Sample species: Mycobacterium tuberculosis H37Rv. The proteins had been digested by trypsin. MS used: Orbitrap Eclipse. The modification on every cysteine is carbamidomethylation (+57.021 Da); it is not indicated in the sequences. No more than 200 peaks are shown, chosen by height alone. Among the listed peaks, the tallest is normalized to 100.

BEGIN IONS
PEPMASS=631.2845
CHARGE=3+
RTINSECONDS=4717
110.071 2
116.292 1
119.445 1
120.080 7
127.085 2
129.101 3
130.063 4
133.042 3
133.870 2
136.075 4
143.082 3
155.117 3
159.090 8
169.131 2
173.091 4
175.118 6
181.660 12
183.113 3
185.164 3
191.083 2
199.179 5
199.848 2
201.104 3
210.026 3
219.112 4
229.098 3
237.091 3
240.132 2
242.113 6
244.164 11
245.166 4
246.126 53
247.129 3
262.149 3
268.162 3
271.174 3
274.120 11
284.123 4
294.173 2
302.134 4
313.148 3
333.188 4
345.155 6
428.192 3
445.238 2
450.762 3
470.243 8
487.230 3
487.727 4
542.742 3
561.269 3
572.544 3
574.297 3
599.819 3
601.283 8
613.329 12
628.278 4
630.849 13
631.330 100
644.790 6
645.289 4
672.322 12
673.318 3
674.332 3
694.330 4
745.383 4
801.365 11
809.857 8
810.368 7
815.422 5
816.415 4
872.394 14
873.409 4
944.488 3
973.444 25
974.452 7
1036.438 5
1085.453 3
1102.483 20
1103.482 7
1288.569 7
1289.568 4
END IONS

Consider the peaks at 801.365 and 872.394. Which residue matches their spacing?
Subtraction gives 71.029, which matches the residue mass of alanine (A) (71.037).

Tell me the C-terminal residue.
Arginine, i.e. R.

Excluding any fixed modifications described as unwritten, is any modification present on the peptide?
None to report.

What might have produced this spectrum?
CIATSAWETAEAMHASR - confident, 99%

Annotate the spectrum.
- 110.07: imm H
- 133.04: a1
- 159.09: imm W
- 173.09: internal-AT
- 175.12: y1
- 246.13: a2
- 247.13: a2 M+1
- 262.15: y2
- 274.12: b2
- 284.12: internal-ETA-H2O
- 302.13: internal-ETA
- 333.19: y3
- 345.16: b3
- 428.19: b4-H2O
- 470.24: y4
- 487.23: y9²⁺
- 542.74: y10-H2O²⁺
- 601.28: y5
- 644.79: y11²⁺
- 645.29: y11²⁺ M+1
- 672.32: y6
- 801.37: y7
- 809.86: y15²⁺
- 872.39: y8
- 973.44: y9
- 974.45: y9 M+1
- 1085.45: y10-NH3
- 1102.48: y10
- 1103.48: y10 M+1
- 1288.57: y11
- 1289.57: y11 M+1

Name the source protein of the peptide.
Uncharacterized protein Rv2557 (Rv2557, P9WLA5), residues 68 to 84.

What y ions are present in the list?
y1, y2, y3, y4, y5, y6, y7, y8, y9, y10, y11 and y15.

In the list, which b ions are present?
b2 and b3.

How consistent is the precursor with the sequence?
Compared with the calculated m/z (631.2857), the error amounts to -1.9 ppm.